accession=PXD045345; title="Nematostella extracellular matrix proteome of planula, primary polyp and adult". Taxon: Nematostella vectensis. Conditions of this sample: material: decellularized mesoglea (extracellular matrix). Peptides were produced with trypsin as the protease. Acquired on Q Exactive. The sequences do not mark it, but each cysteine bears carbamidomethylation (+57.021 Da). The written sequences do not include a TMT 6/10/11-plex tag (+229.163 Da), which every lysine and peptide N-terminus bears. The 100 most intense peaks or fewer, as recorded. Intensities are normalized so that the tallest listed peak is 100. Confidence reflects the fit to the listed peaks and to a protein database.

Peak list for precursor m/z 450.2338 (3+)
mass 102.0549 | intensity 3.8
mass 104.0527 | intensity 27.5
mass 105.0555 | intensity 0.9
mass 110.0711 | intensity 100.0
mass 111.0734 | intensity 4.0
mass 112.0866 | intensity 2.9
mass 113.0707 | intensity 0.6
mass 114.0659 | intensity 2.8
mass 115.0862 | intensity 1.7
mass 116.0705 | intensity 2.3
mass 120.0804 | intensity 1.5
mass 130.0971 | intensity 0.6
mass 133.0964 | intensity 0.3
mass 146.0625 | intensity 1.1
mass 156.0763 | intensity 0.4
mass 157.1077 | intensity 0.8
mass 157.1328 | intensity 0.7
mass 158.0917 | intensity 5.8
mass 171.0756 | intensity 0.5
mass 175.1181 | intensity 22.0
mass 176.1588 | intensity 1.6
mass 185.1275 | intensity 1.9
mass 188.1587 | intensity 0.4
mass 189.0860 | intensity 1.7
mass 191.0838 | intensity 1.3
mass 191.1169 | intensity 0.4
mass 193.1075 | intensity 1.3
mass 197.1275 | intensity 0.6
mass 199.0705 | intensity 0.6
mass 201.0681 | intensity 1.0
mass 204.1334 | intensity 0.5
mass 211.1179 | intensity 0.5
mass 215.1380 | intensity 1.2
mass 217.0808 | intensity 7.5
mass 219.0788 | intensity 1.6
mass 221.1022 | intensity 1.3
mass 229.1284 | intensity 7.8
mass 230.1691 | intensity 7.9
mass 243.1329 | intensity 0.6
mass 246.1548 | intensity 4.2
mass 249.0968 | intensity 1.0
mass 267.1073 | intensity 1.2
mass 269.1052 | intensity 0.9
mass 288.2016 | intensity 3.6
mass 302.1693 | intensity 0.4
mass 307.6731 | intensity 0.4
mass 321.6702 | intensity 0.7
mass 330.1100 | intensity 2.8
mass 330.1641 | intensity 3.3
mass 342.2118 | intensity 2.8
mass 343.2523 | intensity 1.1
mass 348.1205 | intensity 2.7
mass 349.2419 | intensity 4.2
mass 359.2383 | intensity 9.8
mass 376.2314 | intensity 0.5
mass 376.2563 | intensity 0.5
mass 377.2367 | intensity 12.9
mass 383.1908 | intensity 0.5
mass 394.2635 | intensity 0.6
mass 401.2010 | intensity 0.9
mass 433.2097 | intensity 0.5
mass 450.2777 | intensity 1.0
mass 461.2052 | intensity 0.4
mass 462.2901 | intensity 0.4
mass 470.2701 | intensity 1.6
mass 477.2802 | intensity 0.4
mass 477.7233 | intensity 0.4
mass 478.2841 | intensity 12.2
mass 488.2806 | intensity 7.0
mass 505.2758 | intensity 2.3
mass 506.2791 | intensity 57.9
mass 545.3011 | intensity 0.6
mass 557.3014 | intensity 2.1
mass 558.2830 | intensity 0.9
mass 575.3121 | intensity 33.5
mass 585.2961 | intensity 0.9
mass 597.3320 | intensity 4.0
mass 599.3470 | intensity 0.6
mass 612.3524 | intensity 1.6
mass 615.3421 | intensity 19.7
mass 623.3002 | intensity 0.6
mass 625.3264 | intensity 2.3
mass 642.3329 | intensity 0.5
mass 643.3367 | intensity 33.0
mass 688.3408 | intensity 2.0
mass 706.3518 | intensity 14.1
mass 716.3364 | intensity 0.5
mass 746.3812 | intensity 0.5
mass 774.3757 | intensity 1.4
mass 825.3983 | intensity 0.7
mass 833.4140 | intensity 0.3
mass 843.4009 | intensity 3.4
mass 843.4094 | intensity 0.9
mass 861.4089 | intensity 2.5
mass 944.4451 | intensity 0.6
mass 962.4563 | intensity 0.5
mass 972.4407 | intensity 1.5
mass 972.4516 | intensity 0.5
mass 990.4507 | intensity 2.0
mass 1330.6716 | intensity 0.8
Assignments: immonium H 110.0711 | b2+ 506.2791 | y5+ 575.3121 | b3+ 643.3367 | immonium M 104.0527 | y1+ 175.1181 | a3+ 615.3421 | y6+ 706.3518 | b1+ 377.2367 | a2+ 478.2841 | y3+ 359.2383 | tag ion 230.1691 | y2-NH3+ 229.1284 | internal-SE 217.0808 | y4+ 488.2806 | y1-NH3+ 158.0917 | a1+ 349.2419 | y2+ 246.1548 | immonium H 13C 111.0734 | immonium E 102.0549 | b5-H2O+ 843.4009 | internal-SEI 330.1641 | immonium R-NH3 112.0866 | internal-MSE-H2O 330.1100 | y3-NH3+ 342.2118 | internal-MSE 348.1205 | b5+ 861.4089 | b3-H2O+ 625.3264 | y5-H2O+ 557.3014 | y6-H2O+ 688.3408 | b6+ 990.4507 | internal-IA 185.1275 | internal-SE-CO 189.0860 | internal-MS 219.0788 | y4-H2O+ 470.2701 | immonium F 120.0804 | b6-H2O+ 972.4407 | b4+ 774.3757 | internal-MS-CO 191.0838 | internal-EH 267.1073 | internal-EI-CO 215.1380 | internal-EH-H2O 249.0968 | internal-MS-H2O 201.0681 | y7+ 843.4094 | internal-SEIA 401.2010 | internal-HM 269.1052 | y5-NH3+ 558.2830 | immonium M 13C 105.0555 | y1-H2O+ 157.1077 | internal-IA-CO 157.1328 | y7-H2O+ 825.3983 | internal-SE-H2O 199.0705 | internal-EI 243.1329 | a4+ 746.3812 | a6+ 962.4563 | y8+ 972.4516 | y8-H2O++ 477.7233 | internal-MSEI 461.2052 | a5+ 833.4140
Putative IDs:
* FEHMSEIAR: firm, 99%
Modified residues: only the fixed ones | Error: -0.9 ppm | Cleavages seen: 8 of 8 | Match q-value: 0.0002 | Protein match: Sorting nexin (NEMVEDRAFT_v1g161158, A7RP73) | Position in protein: 337-345 | Taxon: Nematostella vectensis | Neutral mass: 1347.680 Da | Residues the ladder does not order: none